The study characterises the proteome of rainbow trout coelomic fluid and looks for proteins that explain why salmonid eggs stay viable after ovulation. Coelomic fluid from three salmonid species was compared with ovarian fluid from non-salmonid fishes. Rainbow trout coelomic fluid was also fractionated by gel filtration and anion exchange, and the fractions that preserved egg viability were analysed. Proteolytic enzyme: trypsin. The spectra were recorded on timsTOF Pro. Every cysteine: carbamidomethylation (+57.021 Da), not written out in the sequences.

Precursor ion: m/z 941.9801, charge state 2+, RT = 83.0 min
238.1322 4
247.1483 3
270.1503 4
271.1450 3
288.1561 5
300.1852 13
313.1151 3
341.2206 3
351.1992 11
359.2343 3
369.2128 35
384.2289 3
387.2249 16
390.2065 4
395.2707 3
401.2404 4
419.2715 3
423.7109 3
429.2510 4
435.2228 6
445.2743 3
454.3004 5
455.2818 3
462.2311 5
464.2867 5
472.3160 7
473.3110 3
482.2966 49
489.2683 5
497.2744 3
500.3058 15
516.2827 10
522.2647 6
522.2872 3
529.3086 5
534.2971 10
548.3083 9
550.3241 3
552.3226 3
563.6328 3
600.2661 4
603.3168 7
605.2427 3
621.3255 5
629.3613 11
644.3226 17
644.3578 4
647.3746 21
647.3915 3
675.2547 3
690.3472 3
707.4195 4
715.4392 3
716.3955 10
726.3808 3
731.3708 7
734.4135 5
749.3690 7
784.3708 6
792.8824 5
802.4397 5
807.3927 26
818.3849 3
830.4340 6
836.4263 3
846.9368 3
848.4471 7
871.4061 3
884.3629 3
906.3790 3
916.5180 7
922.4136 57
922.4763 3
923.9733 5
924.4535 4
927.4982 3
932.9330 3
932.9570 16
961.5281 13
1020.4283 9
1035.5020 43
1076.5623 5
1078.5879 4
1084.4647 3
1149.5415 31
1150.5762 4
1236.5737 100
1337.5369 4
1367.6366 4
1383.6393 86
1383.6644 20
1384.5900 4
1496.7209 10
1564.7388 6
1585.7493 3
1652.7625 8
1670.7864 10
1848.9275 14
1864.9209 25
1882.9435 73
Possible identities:
1. VISSIFSNLDYDDIGPK [99%]
Intensity explained: 66%
Observed mass: 1881.946 Da
Peaks accounted for: 288.1561 [internal ISS]; 369.2128 [b4-H2O]; 387.2249 [b4]; 401.2404 [internal ISSI]; 435.2228 [internal SSIF]; 462.2311 [internal IFSN]; 482.2966 [b5-H2O]; 500.3058 [b5]; 629.3613 [b6-H2O]; 644.3226 [y6]; 647.3746 [b6]; 716.3955 [b7-H2O]; 734.4135 [b7]; 807.3927 [y7]; 830.4340 [b8-H2O]; 848.4471 [b8]; 922.4136 [y8]; 932.9570 [prec-H2O++]; 961.5281 [b9]; 1035.5020 [y9]; 1076.5623 [b10]; 1149.5415 [y10]; 1236.5737 [y11]; 1383.6393 [y12]; 1496.7209 [y13]; 1564.7388 [b14-H2O]; 1652.7625 [y15-H2O]; 1670.7864 [y15]; 1882.9435 [prec]